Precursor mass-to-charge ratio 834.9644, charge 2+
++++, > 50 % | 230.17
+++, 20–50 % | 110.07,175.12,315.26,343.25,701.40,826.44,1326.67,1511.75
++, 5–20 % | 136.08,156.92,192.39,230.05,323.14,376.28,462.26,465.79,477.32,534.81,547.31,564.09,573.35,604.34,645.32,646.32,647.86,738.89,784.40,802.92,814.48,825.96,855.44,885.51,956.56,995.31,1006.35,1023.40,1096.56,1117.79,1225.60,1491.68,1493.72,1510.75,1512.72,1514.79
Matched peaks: 230.17: whole tag, 175.12: y1, 1326.67: y12, 826.44: precursor-NH3^2, 315.26: a1, 343.25: b1, 110.07: immonium H, 701.40: b4, 547.31: b8^2, 956.56: b7, 784.40: y7, 825.96: precursor-H2O^2, 573.35: b3, 604.34: b9^2, 814.48: b5, 738.89: b12-H2O^2, 647.86: b10^2, 855.44: y8, 462.26: y4, 323.14: int. AHN
Peptide call: [+229.1629]-ITEQLAAHNSSLR (prob. 0.99)
Mods: a TMT 6/10/11-plex tag on the N-terminus | Mass error: -0.9 ppm | Share of listed intensity explained: 60% | Bond coverage: 10 of 12 | From protein: B-TFIID TATA-box binding protein associated factor 1 (BTAF1, A0A1D5P1T4) | Order not fixed by the main ion series: T2-E3, S11-L12

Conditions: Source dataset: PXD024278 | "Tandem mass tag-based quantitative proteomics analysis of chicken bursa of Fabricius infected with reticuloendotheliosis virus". Species: Gallus gallus. Sample details: strain: specific-pathogen-free chicken; material: bursa of Fabricius; fraction: 5. Digestion protease: trypsin. For these measurements the instrument was Q Exactive Plus and fragmentation was done by HCD.